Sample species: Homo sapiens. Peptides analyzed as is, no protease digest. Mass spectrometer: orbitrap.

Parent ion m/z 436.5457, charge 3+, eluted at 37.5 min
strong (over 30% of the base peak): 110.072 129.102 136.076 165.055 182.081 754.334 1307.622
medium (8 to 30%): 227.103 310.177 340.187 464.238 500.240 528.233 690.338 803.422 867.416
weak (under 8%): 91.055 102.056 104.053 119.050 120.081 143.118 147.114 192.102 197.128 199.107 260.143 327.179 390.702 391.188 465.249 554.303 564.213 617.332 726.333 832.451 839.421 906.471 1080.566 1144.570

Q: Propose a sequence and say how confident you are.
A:
* RSM[+15.9949]HPELMKY	99%

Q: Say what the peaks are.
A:
Imm-Y 136.076
y1 182.081
prec 1307.622
b6 754.334
Imm-H 110.072
b4-CH4SO 464.238
b4 528.233
a4 500.240
int(PEL) 340.187
b7-CH4SO 803.422
b7 867.416
b6-CH4SO 690.338
int(PE) 227.103
y2 310.177
Imm-M 104.053
y6++ 390.702
a7 839.421
Imm-E 102.056
int(PE-CO) 199.107
int(MK) 260.143
a6 726.333
b3-CH4SO 327.179
y4 554.303

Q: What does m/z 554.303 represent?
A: What appears at m/z 554.303 is y4, namely the last 4 residues (LMKY), charge 1+.

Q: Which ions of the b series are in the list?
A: b4, b6 and b7.

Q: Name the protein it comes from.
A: Dedicator of cytokinesis protein 11 (DOCK11, Q5JSL3), residues 309 to 318.

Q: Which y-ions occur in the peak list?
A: y1, y2, y4 and y6.